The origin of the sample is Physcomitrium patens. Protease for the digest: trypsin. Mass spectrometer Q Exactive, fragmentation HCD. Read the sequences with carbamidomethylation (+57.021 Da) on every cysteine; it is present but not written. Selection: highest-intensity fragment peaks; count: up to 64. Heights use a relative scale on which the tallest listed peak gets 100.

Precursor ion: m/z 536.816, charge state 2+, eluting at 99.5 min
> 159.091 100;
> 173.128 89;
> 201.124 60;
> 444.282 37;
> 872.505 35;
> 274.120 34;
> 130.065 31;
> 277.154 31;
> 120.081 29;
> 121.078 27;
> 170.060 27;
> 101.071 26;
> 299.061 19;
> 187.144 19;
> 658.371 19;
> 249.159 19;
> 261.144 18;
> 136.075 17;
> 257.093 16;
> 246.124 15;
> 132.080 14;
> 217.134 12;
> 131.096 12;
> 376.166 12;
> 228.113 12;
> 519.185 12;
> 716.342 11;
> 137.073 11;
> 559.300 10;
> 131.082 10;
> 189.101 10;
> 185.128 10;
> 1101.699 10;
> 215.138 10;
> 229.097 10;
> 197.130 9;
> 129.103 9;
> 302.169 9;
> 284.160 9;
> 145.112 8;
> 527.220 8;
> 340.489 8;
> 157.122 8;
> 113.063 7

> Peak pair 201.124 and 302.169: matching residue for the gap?
The distance between the peaks is 101.045, which fits the residue mass of threonine (T), 101.048.

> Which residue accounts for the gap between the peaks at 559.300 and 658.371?
With a residue mass of 99.068, valine (V) matches the gap of 99.071.

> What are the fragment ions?
444.282 = y4; 559.300 = y5 +D; 658.371 = y6 +V; 872.505 = y8 +TI; 201.124 = b2 +TV; 302.169 = b3 +T; 284.160 = b3-H2O; 173.128 = a2

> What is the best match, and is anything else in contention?
1) TVTIVDPVTK (0.99)